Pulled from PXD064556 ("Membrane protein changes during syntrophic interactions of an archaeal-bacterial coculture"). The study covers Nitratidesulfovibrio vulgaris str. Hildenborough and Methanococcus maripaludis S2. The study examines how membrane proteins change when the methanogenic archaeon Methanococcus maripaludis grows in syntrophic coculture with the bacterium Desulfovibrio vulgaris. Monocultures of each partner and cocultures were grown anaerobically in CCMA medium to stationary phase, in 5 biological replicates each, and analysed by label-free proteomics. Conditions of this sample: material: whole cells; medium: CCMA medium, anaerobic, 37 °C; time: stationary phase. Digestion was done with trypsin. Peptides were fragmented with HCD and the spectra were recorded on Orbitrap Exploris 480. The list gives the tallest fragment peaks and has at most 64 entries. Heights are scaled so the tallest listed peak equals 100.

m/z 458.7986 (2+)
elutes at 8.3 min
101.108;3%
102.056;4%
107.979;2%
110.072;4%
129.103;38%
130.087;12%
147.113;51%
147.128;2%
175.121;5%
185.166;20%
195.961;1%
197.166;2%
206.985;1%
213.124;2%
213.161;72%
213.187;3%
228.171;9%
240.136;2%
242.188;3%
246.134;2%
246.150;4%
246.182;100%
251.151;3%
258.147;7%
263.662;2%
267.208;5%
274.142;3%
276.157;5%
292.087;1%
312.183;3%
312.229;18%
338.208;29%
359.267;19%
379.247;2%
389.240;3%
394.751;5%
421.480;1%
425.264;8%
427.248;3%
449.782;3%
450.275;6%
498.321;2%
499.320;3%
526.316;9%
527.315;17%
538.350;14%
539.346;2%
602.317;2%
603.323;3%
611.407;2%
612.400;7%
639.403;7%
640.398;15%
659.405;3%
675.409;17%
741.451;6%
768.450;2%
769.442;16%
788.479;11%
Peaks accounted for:
m/z 175.121: y1
m/z 312.183: y2
m/z 425.264: y3
m/z 538.350: y4
m/z 675.409: y5
m/z 338.208: y5++
m/z 394.751: y6++
m/z 242.188: b2
m/z 379.247: b3
m/z 101.108: a1
m/z 110.072: H immonium
Candidate sequences:
* KLHLIHR, probability 99%
PTMs: none
Formula: C42H73N15O8
Calculated monoisotopic mass: 915.5767 Da
Matched intensity: 15%
Bond coverage: 6 of 6
Protein match: Thioredoxin-disulfide reductase (trxB-2, Q72B02)
Protein positions: 168-174
Precursor neutral mass: 915.583 Da
Residues the ladder does not order: none